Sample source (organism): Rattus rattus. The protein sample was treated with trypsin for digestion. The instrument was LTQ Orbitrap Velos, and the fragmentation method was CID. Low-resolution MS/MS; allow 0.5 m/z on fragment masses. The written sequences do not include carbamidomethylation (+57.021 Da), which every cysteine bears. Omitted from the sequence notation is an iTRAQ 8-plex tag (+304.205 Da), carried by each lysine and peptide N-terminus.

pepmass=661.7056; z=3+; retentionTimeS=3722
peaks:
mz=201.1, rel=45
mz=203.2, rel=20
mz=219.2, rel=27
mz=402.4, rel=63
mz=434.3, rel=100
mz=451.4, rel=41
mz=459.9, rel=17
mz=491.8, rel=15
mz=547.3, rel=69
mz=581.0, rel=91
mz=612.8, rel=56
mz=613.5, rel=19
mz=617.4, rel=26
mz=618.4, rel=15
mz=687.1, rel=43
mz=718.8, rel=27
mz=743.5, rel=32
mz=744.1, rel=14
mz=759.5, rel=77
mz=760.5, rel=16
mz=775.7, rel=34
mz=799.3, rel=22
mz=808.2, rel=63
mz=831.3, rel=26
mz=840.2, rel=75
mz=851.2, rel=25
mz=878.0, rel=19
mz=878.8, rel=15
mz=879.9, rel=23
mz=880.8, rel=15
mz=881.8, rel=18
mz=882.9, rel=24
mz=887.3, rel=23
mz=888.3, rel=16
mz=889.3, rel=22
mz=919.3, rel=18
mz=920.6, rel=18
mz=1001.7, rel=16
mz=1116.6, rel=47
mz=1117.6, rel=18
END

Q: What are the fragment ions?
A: {"434.3": "b1", "759.5": "b4", "547.3": "b2", "612.8": "y7²⁺", "1116.6": "b7", "775.7": "y10²⁺", "718.8": "y9²⁺", "1117.6": "b7 13C", "760.5": "b4 13C", "1001.7": "b6", "491.8": "y5²⁺"}

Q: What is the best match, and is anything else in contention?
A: ELPDLEDLM[Oxidation]KR
Chance of being right: 98%
Other candidates: none found